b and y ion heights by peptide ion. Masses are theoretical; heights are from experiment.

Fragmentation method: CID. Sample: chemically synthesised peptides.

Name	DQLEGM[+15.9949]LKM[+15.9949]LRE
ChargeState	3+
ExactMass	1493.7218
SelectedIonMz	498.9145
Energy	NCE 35
209.126,0.021 <y3++>; 244.093,0.269 <b2>; 357.177,0.065 <b3>; 466.231,0.021 <b8++>; 486.219,0.043 <b4>; 505.262,0.086 <y8++>; 564.281,0.021 <y4>; 569.783,0.387 <y9++>; 626.325,1.000 <y10++>
END

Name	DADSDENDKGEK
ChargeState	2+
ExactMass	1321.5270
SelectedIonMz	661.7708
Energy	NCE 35
276.155,0.095 <y2>; 302.098,0.143 <b3>; 333.177,0.190 <y3>; 389.130,0.333 <b4>; 461.272,0.428 <y4>; 467.709,0.286 <y8++>; 495.686,0.143 <b9++>; 504.157,0.143 <b5>; 511.225,0.714 <y9++>; 568.739,0.714 <y10++>;
604.257,1.000 <y11++>; 633.200,0.143 <b6>; 690.342,0.190 <y6>; 747.243,0.428 <b7>; 819.384,0.238 <y7>; 862.270,0.286 <b8>; 934.411,0.238 <y8>; 1021.443,0.190 <y9>; 1047.386,0.095 <b10>; 1176.429,0.190 <b11>
END

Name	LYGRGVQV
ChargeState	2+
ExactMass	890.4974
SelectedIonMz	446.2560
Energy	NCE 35
246.145,0.140 <y2>; 277.155,0.310 <b2>; 323.687,0.010 <b6++>; 345.213,0.010 <y3>; 387.716,0.980 <b7++>; 389.714,0.290 <y7++>; 402.235,0.040 <y4>; 490.277,0.050 <b4>; 547.299,0.020 <b5>; 558.336,0.010 <y5>;
615.357,1.000 <y6>; 646.367,0.340 <b6>; 774.426,0.180 <b7>; 778.421,0.020 <y7>
END

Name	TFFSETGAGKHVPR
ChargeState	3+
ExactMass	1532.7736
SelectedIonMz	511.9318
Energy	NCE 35
249.123,0.060 <b2>; 461.764,0.020 <y9++>; 526.286,0.020 <y10++>; 569.802,0.100 <y11++>; 643.336,1.000 <y12++>; 693.415,0.020 <y6>; 716.870,0.010 <y13++>
END

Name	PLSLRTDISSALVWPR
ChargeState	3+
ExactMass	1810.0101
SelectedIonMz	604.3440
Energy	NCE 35
175.119,0.010 <y1>; 211.144,0.050 <b2>; 272.172,0.130 <y2>; 279.163,0.030 <y4++>; 284.184,0.010 <b5++>; 298.176,0.020 <b3>; 335.705,0.050 <y5++>; 371.224,0.030 <y6++>; 392.222,0.120 <b7++>; 414.740,0.030 <y7++>;
448.764,0.130 <b8++>; 458.251,0.880 <y3>; 492.280,0.170 <b9++>; 514.798,0.040 <y9++>; 535.796,0.140 <b10++>; 557.319,0.970 <y4>; 567.361,0.070 <b5>; 571.314,0.540 <b11++>; 572.311,0.080 <y10++>; 627.856,0.620 <b12++>;
668.409,0.100 <b6>; 670.404,0.520 <y5>; 677.390,0.460 <b13++>; 700.886,0.030 <y12++>; 741.441,0.150 <y6>; 757.428,0.060 <y13++>; 770.430,0.130 <b14++>; 783.436,0.110 <b7>; 800.944,1.000 <y14++>; 818.956,0.020 <b15++>;
828.473,0.120 <y7>; 857.486,0.160 <y15++>; 896.520,0.110 <b8>; 915.505,0.110 <y8>; 983.552,0.060 <b9>; 1028.589,0.040 <y9>; 1070.584,0.030 <b10>; 1141.621,0.100 <b11>; 1143.616,0.020 <y10>; 1254.705,0.040 <b12>
END

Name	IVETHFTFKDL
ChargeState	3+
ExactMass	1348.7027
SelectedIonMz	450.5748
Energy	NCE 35
132.102,0.020 <y1>; 213.160,0.200 <b2>; 247.129,0.010 <y2>; 290.658,0.010 <b5++>; 364.192,0.020 <b6++>; 375.224,0.040 <y3>; 385.708,0.030 <y6++>; 414.716,0.020 <b7++>; 504.761,0.090 <y8++>; 522.292,0.020 <y4>;
569.282,1.000 <y9++>; 580.309,0.010 <b5>; 609.811,0.040 <b10++>; 618.817,0.570 <y10++>; 623.340,0.040 <y5>; 770.408,0.020 <y6>
END

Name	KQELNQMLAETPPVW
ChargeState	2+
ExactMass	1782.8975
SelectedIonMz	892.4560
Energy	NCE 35
401.218,0.060 <y3>; 498.271,0.860 <y4>; 499.287,0.170 <b4>; 599.319,0.230 <y5>; 613.330,0.020 <b5>; 692.350,0.020 <b12++>; 728.361,0.040 <y6>; 740.877,0.020 <b13++>; 741.389,0.040 <b6>; 790.411,0.340 <b14++>;
799.398,0.150 <y7>; 872.429,0.080 <b7>; 912.483,0.040 <y8>; 985.514,0.270 <b8>; 1043.523,0.030 <y9>; 1056.551,0.160 <b9>; 1171.582,0.010 <y10>; 1185.593,0.360 <b10>; 1285.625,0.020 <y11>; 1286.641,1.000 <b11>;
1383.694,0.030 <b12>
END

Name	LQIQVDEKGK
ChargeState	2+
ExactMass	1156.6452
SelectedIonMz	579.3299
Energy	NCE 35
204.134,0.050 <y2>; 242.150,0.490 <b2>; 332.229,0.100 <y3>; 355.234,0.100 <b3>; 458.759,0.150 <y8++>; 461.272,0.230 <y4>; 483.293,0.060 <b4>; 522.788,0.110 <y9++>; 675.367,0.280 <y6>; 697.388,0.080 <b6>;
803.426,0.450 <y7>; 826.430,0.070 <b7>; 916.510,1.000 <y8>; 954.525,0.020 <b8>; 1011.547,0.030 <b9>
END

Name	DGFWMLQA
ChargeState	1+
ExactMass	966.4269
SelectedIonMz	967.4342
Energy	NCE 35
462.238,0.050 <y4>; 506.203,0.070 <b4>; 637.244,0.340 <b5>; 648.317,0.050 <y5>; 750.328,1.000 <b6>; 795.386,0.040 <y6>; 852.407,0.040 <y7>; 878.387,0.920 <b7>
END

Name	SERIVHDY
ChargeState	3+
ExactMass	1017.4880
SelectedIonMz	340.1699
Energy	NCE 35
182.081,0.130 <y1>; 187.095,0.030 <b3++>; 217.082,0.110 <b2>; 217.587,0.010 <y3++>; 243.637,0.030 <b4++>; 267.121,0.020 <y4++>; 297.108,0.130 <y2>; 323.663,0.090 <y5++>; 361.701,0.210 <b6++>; 373.183,0.050 <b3>;
401.714,1.000 <y6++>; 419.214,0.670 <b7++>; 434.167,0.080 <y3>; 466.235,0.590 <y7++>; 486.267,0.030 <b4>; 533.235,0.130 <y4>; 585.336,0.040 <b5>; 646.320,0.030 <y5>
END